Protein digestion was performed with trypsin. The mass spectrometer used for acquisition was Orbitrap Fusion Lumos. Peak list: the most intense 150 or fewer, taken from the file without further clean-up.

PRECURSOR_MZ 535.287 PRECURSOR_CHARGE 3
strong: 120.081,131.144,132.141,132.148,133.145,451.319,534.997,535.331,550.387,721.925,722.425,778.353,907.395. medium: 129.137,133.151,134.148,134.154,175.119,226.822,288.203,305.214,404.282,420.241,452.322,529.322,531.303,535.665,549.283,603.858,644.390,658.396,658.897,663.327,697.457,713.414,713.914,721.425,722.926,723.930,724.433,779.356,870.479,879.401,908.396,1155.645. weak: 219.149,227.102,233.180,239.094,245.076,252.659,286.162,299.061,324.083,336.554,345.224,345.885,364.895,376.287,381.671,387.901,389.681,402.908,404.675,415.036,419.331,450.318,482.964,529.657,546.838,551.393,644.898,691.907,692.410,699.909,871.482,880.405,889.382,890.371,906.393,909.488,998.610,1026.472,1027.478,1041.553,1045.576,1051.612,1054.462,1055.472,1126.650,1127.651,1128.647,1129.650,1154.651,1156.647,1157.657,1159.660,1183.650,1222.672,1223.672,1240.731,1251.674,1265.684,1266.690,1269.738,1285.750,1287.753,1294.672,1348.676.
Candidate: [TMTpro]-DENDEFVK[TMTpro]
Chance of being right: 0.99
Bonds covered: 7 of 7
Residues whose order the peaks leave open: none
Fragment annotation: 120.08 imm(F), 129.14 reporter, 131.14 reporter, 132.14 reporter, 132.15 reporter, 133.15 reporter, 133.15 reporter, 134.15 reporter, 134.15 reporter, 245.08 internal DE, 305.21 intact tag, 420.24 b1, 451.32 y1, 452.32 y1 13C, 549.28 b2, 550.39 y2, 551.39 y2 13C, 663.33 b3, 697.46 y3, 778.35 b4, 779.36 b4 13C, 879.40 a5, 880.41 a5 13C, 889.38 b5-H2O, 890.37 b5-NH3, 907.40 b5, 908.40 b5 13C, 1026.47 a6, 1027.48 a6 13C, 1054.46 b6, 1055.47 b6 13C